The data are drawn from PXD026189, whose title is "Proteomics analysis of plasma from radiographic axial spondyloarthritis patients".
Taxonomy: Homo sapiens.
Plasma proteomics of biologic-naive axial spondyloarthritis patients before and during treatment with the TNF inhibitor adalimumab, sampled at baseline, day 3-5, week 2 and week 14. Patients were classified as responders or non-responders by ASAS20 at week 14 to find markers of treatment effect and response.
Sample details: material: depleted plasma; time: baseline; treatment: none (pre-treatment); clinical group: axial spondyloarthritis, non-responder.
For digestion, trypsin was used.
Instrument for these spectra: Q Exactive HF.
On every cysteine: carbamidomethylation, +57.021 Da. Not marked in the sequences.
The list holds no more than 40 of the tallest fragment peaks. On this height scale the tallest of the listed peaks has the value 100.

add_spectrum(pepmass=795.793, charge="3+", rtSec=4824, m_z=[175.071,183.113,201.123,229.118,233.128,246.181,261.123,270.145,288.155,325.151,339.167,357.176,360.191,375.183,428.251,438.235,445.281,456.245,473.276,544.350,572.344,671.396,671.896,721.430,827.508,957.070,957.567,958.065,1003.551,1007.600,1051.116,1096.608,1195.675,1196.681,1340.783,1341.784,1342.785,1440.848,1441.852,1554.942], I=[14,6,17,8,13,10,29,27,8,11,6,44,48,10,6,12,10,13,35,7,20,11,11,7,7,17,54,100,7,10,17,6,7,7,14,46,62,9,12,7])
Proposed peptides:
#1 SSLSVPYVIVPLKTGLQEVEVK, probability 0.60
Neutral mass: 2384.357 Da
Explained peaks: b2 = 175.07, y2 = 246.18, b3-H2O = 270.15, b3 = 288.16, b4-H2O = 357.18, b5-H2O = 456.25, y12 = 1340.78